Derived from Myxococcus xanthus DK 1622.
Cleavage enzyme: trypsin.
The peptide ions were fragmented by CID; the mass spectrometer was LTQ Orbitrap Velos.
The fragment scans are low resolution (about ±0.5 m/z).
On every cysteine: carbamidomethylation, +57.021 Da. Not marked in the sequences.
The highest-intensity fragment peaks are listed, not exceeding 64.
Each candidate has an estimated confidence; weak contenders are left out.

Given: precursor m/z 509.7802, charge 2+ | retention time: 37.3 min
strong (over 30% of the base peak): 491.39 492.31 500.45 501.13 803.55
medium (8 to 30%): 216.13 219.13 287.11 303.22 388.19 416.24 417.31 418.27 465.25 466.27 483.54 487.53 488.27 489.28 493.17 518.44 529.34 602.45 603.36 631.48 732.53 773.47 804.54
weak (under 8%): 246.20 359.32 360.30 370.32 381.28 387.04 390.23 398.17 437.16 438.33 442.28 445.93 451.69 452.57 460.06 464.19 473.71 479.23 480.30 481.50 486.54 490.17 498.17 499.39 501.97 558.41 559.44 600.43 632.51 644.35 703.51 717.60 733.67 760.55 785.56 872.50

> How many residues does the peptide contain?
Residues: 10.

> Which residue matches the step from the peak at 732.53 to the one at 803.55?
Observed difference: 71.02. Matching residue: alanine (A). Residue mass: 71.04.

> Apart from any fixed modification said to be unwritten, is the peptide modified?
No, none to report.

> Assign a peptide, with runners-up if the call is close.
SQATLTGNVK
Confidence: confident
Competing matches: none found

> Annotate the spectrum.
216.13 [b2], 246.20 [y2], 287.11 [b3], 370.32 [b4-H2O], 388.19 [b4], 417.31 [y4], 501.13 [parent-H2O++], 518.44 [y5], 602.45 [b6], 603.36 [b6 13C], 631.48 [y6], 632.51 [y6 13C], 732.53 [y7], 733.67 [y7 13C], 773.47 [b8], 785.56 [y8-H2O], 803.55 [y8], 804.54 [y8 13C], 872.50 [b9]

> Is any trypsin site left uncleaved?
Count: 0.

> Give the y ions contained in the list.
y2, y4, y5, y6, y7 and y8.

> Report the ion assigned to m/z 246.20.
m/z: 246.20 | Ion: y2 | Description: the last 2 residues (VK), charge 1+